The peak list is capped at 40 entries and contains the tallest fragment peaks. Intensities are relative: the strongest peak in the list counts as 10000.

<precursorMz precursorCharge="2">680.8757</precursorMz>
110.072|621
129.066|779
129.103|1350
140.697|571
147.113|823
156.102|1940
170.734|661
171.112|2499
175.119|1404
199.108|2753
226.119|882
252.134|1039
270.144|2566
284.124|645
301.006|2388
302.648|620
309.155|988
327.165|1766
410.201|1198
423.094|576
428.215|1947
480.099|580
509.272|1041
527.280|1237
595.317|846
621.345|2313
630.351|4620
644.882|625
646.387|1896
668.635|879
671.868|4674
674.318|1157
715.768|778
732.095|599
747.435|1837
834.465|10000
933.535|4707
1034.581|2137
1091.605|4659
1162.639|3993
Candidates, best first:
1. TPAGTVSTSAK[Lactyl]LR, probability 90%
Mods: lactylation on K11
Chemical formula: C57H101N17O21
Calculated monoisotopic mass: 1359.7358 Da
Bonds covered: 9 of 12
Neutral mass: 1359.737 Da
Fragment assignments: 175.119 (y1 +R); 646.387 (y5); 747.435 (y6 +T); 834.465 (y7 +S); 933.535 (y8 +V); 1034.581 (y9 +T); 1091.605 (y10 +G); 1162.639 (y11 +A); 630.351 (y12 2+ +P); 199.108 (b2 +TP); 270.144 (b3 +A); 327.165 (b4 +G); 428.215 (b5 +T); 527.280 (b6 +V); 621.345 (y12-H2O 2+); 252.134 (b3-H2O); 309.155 (b4-H2O); 410.201 (b5-H2O); 509.272 (b6-H2O); 171.112 (a2); 671.868 (parent-H2O 2+); 129.066 (int(AG)); 226.119 (int(PAG))

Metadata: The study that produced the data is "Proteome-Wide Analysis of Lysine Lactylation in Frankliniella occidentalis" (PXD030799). Sample origin: Frankliniella sp. BIOUG14947-G11. The sample: material: whole insect; extract: anti-lactyllysine immunoaffinity enrichment. The enzyme used for digestion was trypsin. The instrument in this experiment was Q Exactive HF; ions were fragmented by HCD.